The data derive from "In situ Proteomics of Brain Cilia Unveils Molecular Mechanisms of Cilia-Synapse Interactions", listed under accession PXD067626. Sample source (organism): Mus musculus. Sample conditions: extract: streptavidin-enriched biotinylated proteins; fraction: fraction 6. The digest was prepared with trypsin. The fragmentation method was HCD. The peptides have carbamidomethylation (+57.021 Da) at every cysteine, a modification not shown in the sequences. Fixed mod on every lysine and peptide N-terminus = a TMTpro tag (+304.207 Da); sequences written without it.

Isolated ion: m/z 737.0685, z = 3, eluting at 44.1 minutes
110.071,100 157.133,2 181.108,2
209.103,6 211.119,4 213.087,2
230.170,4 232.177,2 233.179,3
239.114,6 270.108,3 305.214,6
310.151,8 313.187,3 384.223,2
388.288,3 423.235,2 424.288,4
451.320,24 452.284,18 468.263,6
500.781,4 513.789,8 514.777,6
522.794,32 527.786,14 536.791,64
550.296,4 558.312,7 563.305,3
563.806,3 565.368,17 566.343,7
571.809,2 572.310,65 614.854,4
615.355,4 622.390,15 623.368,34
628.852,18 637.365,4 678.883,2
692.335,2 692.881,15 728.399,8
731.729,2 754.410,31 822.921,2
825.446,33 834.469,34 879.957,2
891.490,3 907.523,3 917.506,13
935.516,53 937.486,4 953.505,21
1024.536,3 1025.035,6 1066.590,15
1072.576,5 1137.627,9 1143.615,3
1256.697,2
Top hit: FIGPDTHAIQAMGDK, very strong
Matched intensity: 85%
Backbone bonds with an ion: 13 of 14
Protein match: Propionyl-CoA carboxylase alpha chain, mitochondrial (Pcca, Q91ZA3)
Protein positions: 159-173
Neutral mass: 2208.184 Da
Specificity: one end was not made by the enzyme
Labelled peaks: 110.07 = Imm-H | 181.11 = internal-HA-CO | 209.10 = internal-HA | 211.12 = internal-TH-CO | 213.09 = internal-PD | 239.11 = internal-TH | 270.11 = internal-GPD | 305.21 = whole tag | 310.15 = internal-THA | 313.19 = internal-AIQ | 384.22 = internal-AIQA | 423.24 = internal-THAI | 424.29 = a1 | 451.32 = y1 | 452.28 = b1 | 527.79 = b7-H2O^2+ | 536.79 = b7^2+ | 563.31 = b8-H2O^2+ | 563.81 = b8-H2O^2+ 13C | 565.37 = b2 | 566.34 = y2 | 572.31 = b8^2+ | 622.39 = b3 | 623.37 = y3 | 628.85 = b9^2+ | 692.88 = b10^2+ | 728.40 = b11^2+ | 754.41 = y4 | 822.92 = y13^2+ | 825.45 = y5 | 834.47 = b5 | 907.52 = a6 | 917.51 = b6-H2O | 935.52 = b6 | 953.51 = y6 | 1066.59 = y7 | 1072.58 = b7 | 1137.63 = y8 | 1143.62 = b8 | 1256.70 = b9